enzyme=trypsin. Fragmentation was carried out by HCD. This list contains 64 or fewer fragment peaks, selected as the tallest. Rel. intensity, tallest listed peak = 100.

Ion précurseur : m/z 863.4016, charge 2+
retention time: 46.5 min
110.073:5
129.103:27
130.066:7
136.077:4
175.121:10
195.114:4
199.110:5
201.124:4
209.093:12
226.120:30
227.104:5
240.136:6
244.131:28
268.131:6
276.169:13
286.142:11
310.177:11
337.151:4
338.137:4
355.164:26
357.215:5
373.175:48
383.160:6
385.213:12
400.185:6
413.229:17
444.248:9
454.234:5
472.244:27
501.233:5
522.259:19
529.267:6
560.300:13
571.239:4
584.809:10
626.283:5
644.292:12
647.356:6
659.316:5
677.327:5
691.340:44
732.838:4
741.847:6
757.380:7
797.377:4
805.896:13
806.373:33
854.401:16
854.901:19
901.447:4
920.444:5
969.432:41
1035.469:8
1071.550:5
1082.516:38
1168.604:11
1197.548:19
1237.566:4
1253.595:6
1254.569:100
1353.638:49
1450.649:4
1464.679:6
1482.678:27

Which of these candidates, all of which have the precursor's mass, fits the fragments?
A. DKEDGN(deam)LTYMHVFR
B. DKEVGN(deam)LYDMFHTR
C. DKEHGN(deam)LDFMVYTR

Best fit: B
Matched b and y ions stand at 8 for A, 24 for B and 11 for C.

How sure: firm
Annotated peaks: 110.073 = imm H, 136.077 = imm Y, 175.121 = y1, 226.120 = b2-H2O, 227.104 = b2-NH3, 244.131 = b2, 268.131 = int. EVG-H2O, 276.169 = y2, 286.142 = int. EVG, 355.164 = b3-H2O, 357.215 = int. KEV, 373.175 = b3, 385.213 = int. VGN(deam)L, 413.229 = y3, 444.248 = a4, 454.234 = b4-H2O, 472.244 = b4, 529.267 = b5, 560.300 = y4, 626.283 = b6-H2O, 644.292 = b6, 677.327 = y11^2, 691.340 = y5, 732.838 = y12-H2O^2, 741.847 = y12^2, 757.380 = b7, 797.377 = y13-NH3^2, 805.896 = y13^2, 806.373 = y6, 854.401 = p-H2O^2, 854.901 = p-NH3^2, 920.444 = b8, 969.432 = y7, 1035.469 = b9, 1082.516 = y8, 1197.548 = y9, 1254.569 = y10, 1353.638 = y11, 1450.649 = b12, 1464.679 = y12-H2O, 1482.678 = y12